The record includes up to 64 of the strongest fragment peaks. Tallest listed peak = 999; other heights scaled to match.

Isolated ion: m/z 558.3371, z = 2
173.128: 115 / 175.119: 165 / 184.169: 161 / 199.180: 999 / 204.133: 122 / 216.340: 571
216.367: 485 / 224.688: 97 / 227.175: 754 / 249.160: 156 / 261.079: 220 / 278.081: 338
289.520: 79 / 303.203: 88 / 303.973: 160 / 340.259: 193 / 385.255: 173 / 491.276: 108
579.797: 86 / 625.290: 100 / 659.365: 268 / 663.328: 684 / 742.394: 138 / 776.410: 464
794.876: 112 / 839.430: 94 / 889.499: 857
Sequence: IILLGDSTVGK (prob. 0.99)
Modifications: none
Calculated mass: 1114.6598 Da
Source protein: RAB42, member RAS oncogene family a (rab42a, Q6P977)
Position in protein: 11-21
Interpreted peaks: 199.18 -> a2, 204.13 -> y2, 227.18 -> b2, 303.20 -> y3, 340.26 -> b3, 491.28 -> y5, 663.33 -> y7, 776.41 -> y8, 889.50 -> y9

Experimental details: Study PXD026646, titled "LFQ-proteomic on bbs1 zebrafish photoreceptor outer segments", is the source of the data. Sample organism: Danio rerio. Enzyme: trypsin. Run on Q Exactive HF, fragmented with HCD.